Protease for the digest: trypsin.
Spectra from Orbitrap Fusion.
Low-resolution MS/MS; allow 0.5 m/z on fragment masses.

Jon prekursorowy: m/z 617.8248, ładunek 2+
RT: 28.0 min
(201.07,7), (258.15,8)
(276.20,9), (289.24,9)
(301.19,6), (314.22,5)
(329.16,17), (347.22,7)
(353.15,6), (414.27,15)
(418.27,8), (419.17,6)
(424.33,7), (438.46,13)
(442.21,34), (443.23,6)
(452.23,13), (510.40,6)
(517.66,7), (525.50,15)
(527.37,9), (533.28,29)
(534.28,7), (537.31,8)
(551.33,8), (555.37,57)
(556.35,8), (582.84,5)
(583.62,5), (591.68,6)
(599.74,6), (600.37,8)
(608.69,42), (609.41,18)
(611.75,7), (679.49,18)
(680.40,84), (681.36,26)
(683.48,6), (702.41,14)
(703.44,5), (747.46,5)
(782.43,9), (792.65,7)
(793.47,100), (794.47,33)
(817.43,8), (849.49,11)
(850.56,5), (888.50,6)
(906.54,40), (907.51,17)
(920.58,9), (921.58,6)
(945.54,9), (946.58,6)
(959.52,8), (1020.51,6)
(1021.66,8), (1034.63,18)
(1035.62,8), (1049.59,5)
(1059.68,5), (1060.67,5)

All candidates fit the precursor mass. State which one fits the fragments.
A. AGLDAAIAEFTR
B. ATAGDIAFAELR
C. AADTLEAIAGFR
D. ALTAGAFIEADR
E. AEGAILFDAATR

E

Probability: 0.99
Fragment annotation: 201.07 (b2), 276.20 (y2), 301.19 (a4), 329.16 (b4), 347.22 (y3), 414.27 (a5), 418.27 (y4), 424.33 (b5-H2O), 442.21 (b5), 443.23 (b5 iso1), 527.37 (a6), 533.28 (y5), 534.28 (y5 iso1), 537.31 (b6-H2O), 555.37 (b6), 556.35 (b6 iso1), 608.69 (prec-H2O^2), 680.40 (y6), 681.36 (y6 iso1), 702.41 (b7), 703.44 (b7 iso1), 793.47 (y7), 794.47 (y7 iso1), 817.43 (b8), 906.54 (y8), 907.51 (y8 iso1), 959.52 (b10), 1034.63 (y10), 1035.62 (y10 iso1), 1060.67 (b11)